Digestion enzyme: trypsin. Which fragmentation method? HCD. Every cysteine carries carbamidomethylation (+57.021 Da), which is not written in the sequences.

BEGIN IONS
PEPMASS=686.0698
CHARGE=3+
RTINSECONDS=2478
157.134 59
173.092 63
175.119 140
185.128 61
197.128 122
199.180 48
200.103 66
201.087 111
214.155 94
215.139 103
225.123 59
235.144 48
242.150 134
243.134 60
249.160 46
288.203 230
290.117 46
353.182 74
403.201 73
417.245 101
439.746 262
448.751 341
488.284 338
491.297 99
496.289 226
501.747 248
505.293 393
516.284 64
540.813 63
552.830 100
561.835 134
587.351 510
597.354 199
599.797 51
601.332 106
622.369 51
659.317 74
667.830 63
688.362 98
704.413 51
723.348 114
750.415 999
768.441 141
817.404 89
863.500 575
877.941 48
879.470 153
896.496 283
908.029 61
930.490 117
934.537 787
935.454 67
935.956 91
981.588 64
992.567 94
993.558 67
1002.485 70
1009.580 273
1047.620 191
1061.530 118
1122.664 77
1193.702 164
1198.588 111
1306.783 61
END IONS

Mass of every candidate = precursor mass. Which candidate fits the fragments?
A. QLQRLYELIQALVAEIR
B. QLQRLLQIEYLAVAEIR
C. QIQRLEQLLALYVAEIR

C fits best.

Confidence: high, 99%
Ions assigned: 157.13 internal LA-CO | 173.09 internal AE-CO | 175.12 y1+ | 185.13 internal LA | 201.09 internal AE | 214.16 a2+ | 215.14 internal LE-CO | 225.12 b2-NH3+ | 242.15 b2+ | 243.13 internal LE | 288.20 y2+ | 353.18 b3-NH3+ | 417.25 y3+ | 439.75 b7-H2O++ | 448.75 b7++ | 488.28 y4+ | 496.29 b8-H2O++ | 505.29 b8++ | 552.83 b9-H2O++ | 561.84 b9++ | 587.35 y5+ | 597.35 b10++ | 622.37 b5-NH3+ | 750.42 y6+ | 768.44 b6+ | 863.50 y7+ | 879.47 b7-NH3+ | 896.50 b7+ | 908.03 y15++ | 934.54 y8+ | 981.59 a8+ | 1009.58 b8+ | 1047.62 y9+ | 1122.66 b9+ | 1193.70 b10+ | 1306.78 b11+